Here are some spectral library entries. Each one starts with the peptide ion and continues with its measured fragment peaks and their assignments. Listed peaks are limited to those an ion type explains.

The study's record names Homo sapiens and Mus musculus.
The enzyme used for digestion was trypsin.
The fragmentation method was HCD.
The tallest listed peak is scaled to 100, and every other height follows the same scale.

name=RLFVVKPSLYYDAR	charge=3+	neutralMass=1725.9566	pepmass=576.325
mz: 112.087; y: 13; label: imm R-NH3,
mz: 120.081; y: 23; label: imm F,
mz: 136.076; y: 53; label: imm Y,
mz: 175.119; y: 100; label: y1,
mz: 246.156; y: 87; label: y2,
mz: 492.743; y: 27; label: y8 2+,
mz: 516.328; y: 35; label: b4,
mz: 524.246; y: 21; label: y4,
mz: 587.404; y: 34; label: a5,
mz: 615.398; y: 56; label: b5,
mz: 687.315; y: 56; label: y5,
mz: 743.496; y: 76; label: b6,
mz: 800.388; y: 27; label: y6,
mz: 887.427; y: 54; label: y7,
mz: 984.478; y: 74; label: y8
Conf.: secure

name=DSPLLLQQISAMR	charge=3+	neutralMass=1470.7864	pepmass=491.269
mz: 175.071; y: 41; label: a2,
mz: 175.119; y: 29; label: y1,
mz: 203.066; y: 17; label: b2,
mz: 211.144; y: 25; label: int PL,
mz: 242.148; y: 10; label: int LQ,
mz: 282.108; y: 11; label: b3-H2O,
mz: 324.229; y: 15; label: int PLL,
mz: 377.198; y: 12; label: y3,
mz: 395.190; y: 9; label: b4-H2O,
mz: 464.228; y: 100; label: y4,
mz: 508.278; y: 13; label: b5-H2O,
mz: 526.290; y: 19; label: b5,
mz: 577.314; y: 31; label: y5,
mz: 705.368; y: 27; label: y6,
mz: 833.440; y: 10; label: y7,
mz: 946.501; y: 11; label: y8
Conf.: secure

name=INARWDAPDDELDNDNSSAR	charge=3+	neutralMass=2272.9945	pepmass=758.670
mz: 175.120; y: 16; label: y1,
mz: 187.072; y: 7; label: int DA,
mz: 213.087; y: 12; label: int PD,
mz: 228.135; y: 8; label: b2,
mz: 328.114; y: 17; label: int PDD,
mz: 333.187; y: 8; label: y3,
mz: 457.156; y: 14; label: int PDDE,
mz: 534.252; y: 24; label: y5,
mz: 577.769; y: 13; label: b10 2+,
mz: 642.281; y: 7; label: b11 2+,
mz: 649.291; y: 17; label: y6,
mz: 724.312; y: 10; label: y13 2+,
mz: 756.378; y: 44; label: b6,
mz: 763.329; y: 49; label: y7,
mz: 827.415; y: 80; label: b7,
mz: 861.337; y: 22; label: y8-NH3,
mz: 878.358; y: 100; label: y8,
mz: 974.417; y: 12; label: y9-NH3,
mz: 991.438; y: 31; label: y9,
mz: 1039.503; y: 12; label: b9,
mz: 1041.453; y: 7; label: b19-H2O 2+,
mz: 1080.965; y: 9; label: y19 2+,
mz: 1154.523; y: 23; label: b10,
mz: 1283.558; y: 45; label: b11
Conf.: secure

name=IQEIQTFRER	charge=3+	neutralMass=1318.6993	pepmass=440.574
mz: 112.087; y: 3; label: imm R-NH3,
mz: 120.081; y: 5; label: imm F,
mz: 175.119; y: 19; label: y1,
mz: 225.123; y: 9; label: b2-NH3,
mz: 230.114; y: 4; label: int QT,
mz: 240.097; y: 2; label: int QE-H2O,
mz: 242.150; y: 11; label: b2,
mz: 258.108; y: 6; label: int QE,
mz: 304.164; y: 4; label: y2,
mz: 353.181; y: 3; label: b3-H2O,
mz: 354.693; y: 4; label: y5 2+,
mz: 371.192; y: 4; label: b3,
mz: 410.212; y: 5; label: y6-NH3 2+,
mz: 418.723; y: 9; label: y6 2+,
mz: 443.238; y: 2; label: y3-NH3,
mz: 475.264; y: 31; label: y7 2+,
mz: 530.782; y: 13; label: y8-H2O 2+,
mz: 539.785; y: 92; label: y8 2+,
mz: 590.304; y: 4; label: y4-NH3,
mz: 594.809; y: 14; label: y9-H2O 2+,
mz: 603.814; y: 100; label: y9 2+,
mz: 691.353; y: 11; label: y5-NH3,
mz: 708.385; y: 3; label: y5,
mz: 819.404; y: 9; label: y6-NH3,
mz: 836.437; y: 3; label: y6
Conf.: secure